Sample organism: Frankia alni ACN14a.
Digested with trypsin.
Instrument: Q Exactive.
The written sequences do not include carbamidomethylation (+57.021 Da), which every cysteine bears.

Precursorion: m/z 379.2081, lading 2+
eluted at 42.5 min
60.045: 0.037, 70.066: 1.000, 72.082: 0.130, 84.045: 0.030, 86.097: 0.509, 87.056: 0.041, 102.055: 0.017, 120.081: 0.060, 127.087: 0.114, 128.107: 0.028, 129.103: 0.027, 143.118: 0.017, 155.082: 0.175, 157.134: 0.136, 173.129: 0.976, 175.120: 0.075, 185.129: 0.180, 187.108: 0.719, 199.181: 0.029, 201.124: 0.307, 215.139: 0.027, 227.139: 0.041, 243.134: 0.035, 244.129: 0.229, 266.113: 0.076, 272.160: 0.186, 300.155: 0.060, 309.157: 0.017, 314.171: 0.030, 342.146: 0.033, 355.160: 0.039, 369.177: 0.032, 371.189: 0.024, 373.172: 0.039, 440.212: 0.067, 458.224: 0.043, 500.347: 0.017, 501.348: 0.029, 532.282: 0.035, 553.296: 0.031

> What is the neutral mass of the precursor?
The m/z less the proton mass (1.00728), all multiplied by 2, is 756.402 Da.

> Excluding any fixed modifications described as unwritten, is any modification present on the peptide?
No reportable modification.

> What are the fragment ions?
70.066	Imm-P
173.129	a2
187.108	y2
86.097	Imm-L/I
201.124	b2
244.129	y3
272.160	b3
185.129	int. LA
155.082	int. GP
157.134	int. LA-CO
127.087	int. GP-CO
300.155	int. LEG
373.172	y4
355.160	y4-H2O
60.045	a1
243.134	int. LE
553.296	b6-H2O
314.171	int. ALE
84.045	Imm-E-H2O
215.139	int. LE-CO
102.055	Imm-E

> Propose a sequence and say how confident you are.
SLALEGPA
Posterior probability: 99%

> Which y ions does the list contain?
y2, y3 and y4.

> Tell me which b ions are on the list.
b2 and b3.

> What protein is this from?
Acyl-CoA dehydrogenase, long-chain specific (LCAD) (FRAAL2362, Q0RN78), residues 377 to 384.